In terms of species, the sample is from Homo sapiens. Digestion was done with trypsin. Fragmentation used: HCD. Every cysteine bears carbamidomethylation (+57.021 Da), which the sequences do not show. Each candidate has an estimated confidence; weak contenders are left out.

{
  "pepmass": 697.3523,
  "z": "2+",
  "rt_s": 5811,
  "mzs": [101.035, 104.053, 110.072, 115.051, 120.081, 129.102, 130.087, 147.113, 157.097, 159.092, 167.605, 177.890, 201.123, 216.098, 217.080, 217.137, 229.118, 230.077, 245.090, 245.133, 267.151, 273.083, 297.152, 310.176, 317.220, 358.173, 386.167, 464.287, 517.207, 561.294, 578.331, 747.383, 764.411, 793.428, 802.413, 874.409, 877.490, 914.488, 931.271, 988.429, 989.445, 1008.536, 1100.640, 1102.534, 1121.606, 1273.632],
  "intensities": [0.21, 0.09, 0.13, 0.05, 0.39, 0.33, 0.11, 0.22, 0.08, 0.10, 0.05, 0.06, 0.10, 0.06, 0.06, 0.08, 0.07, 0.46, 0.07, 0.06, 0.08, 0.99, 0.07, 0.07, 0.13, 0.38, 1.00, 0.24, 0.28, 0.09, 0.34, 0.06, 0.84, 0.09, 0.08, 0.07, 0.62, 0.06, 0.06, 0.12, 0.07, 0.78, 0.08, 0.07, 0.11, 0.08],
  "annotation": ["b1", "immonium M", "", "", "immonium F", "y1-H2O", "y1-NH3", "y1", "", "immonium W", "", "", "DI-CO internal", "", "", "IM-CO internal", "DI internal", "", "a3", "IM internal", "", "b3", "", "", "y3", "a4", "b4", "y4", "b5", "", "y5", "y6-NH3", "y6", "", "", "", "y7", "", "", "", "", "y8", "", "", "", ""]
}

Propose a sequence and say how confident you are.
[Carbamyl]-GGDIMLWNFGIK, 99%

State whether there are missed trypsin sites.
No.

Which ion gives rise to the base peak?
m/z 386.167: b4, the first 4 residues (GGDI), charge 1+.

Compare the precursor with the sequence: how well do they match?
Theoretical m/z = 697.3503, thus error = +2.9 ppm.